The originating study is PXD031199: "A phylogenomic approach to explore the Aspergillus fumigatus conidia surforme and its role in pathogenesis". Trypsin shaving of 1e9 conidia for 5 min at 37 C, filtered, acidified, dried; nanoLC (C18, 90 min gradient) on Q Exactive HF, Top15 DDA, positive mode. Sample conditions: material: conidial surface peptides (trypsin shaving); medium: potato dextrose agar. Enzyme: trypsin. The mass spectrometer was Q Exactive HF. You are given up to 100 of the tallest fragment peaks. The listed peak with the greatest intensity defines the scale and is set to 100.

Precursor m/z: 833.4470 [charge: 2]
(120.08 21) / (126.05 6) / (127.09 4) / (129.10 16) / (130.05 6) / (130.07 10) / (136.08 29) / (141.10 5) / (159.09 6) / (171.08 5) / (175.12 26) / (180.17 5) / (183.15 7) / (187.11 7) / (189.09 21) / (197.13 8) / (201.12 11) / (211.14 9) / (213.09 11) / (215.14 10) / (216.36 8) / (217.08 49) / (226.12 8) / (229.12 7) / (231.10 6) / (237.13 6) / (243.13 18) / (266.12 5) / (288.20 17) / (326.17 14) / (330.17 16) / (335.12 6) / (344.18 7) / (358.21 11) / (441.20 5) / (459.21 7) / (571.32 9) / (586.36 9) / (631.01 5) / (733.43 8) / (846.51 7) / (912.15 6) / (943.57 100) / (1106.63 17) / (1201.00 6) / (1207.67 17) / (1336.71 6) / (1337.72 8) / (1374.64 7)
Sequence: SEIETYPLFVQAIR (0.99)
Modified residues: none
Calculated monoisotopic mass: 1664.8774 Da
Intensity explained: 74%
Source protein: chitinase (AFUA_3G07160, A4D9F7)
Neutral mass: 1664.879 Da
Termini: one end was not made by the enzyme
Order not shown by the fragments: S1-E2, V10-A12
Peak labels: Imm-F = 120.08, Imm-Y = 136.08, y1 = 175.12, int(PL-CO) = 183.15, a2 = 189.09, int(PL) = 211.14, int(ET-H2O) = 213.09, int(EI-CO) = 215.14, b2 = 217.08, int(ET) = 231.10, int(EI) = 243.13, y2 = 288.20, int(IET-H2O) = 326.17, b3 = 330.17, int(IET) = 344.18, int(PLF) = 358.21, b4-H2O = 441.20, b4 = 459.21, y5 = 586.36, y6 = 733.43, y7 = 846.51, y8 = 943.57, y9 = 1106.63, y10 = 1207.67, y11 = 1336.71, y11 isotope = 1337.72